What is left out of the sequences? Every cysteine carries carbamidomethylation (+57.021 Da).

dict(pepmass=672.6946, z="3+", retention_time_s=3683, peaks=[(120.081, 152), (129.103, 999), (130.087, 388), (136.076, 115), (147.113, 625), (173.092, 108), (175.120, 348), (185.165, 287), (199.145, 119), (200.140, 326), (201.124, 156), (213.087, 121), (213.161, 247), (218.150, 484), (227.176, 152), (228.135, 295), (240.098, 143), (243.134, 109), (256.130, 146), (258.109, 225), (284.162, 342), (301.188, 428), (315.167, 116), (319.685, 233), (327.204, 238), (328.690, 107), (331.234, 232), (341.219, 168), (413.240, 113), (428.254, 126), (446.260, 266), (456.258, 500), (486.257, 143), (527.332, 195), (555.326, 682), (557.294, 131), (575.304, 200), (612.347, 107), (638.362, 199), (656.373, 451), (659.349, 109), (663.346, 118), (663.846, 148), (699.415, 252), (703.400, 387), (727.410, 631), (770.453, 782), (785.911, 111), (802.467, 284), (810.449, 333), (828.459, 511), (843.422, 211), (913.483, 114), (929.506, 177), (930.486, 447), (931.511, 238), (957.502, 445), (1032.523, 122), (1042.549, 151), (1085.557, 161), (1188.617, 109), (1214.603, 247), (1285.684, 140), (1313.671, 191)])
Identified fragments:
  147.113 y_1+
  218.150 y_2+
  331.234 y_3+
  446.260 y_4+
  575.304 y_5+
  703.400 y_6+
  802.467 y_7+
  931.511 y_8+
  1188.617 y_10+
  930.486 y_17++
  456.258 b_4+
  555.326 b_5+
  656.373 b_6+
  328.690 b_6++
  727.410 b_7+
  828.459 b_8+
  957.502 b_9+
  1085.557 b_10+
  1214.603 b_11+
  1313.671 b_12+
  785.911 b_14++
  843.422 b_15++
  129.103 y_1-H2O+
  130.087 y_1-NH3+
  200.140 y_2-H2O+
  201.124 y_2-NH3+
  428.254 y_4-H2O+
  557.294 y_5-H2O+
  1042.549 y_9-NH3+
  638.362 b_6-H2O+
  319.685 b_6-H2O++
  810.449 b_8-H2O+
  527.332 a_5+
  699.415 a_7+
  929.506 a_9+
  1285.684 a_12+
  173.092 internal TA
  185.165 internal IV-CO
  213.161 internal IV
  240.098 internal EQ-H2O
  258.109 internal EQ
  486.257 internal EVKE
Assignment: REGIVTATEQEVKEDIAK - 0.99
Modified residues: none | Precursor mass error: +4.2 ppm | Backbone bonds with an ion: 15 of 17 | Protein match: Heat shock protein 75 kDa, mitochondrial (TRAP1, Q12931) | Position in protein: 449-466 | Measured neutral mass: 2015.062 Da | Residues whose order the peaks leave open: E2-I4

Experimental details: Species sampled: Homo sapiens. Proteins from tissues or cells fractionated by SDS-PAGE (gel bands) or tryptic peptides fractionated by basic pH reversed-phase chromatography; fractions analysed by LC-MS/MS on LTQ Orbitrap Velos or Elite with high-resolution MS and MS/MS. Experimental condition: clinical group: histologically normal; time: fetal; material: liver; extract: basic reversed-phase peptide fractionation; method: basic reversed-phase fractionation, LTQ Orbitrap Elite; fraction: 04. Peptides were fragmented with HCD.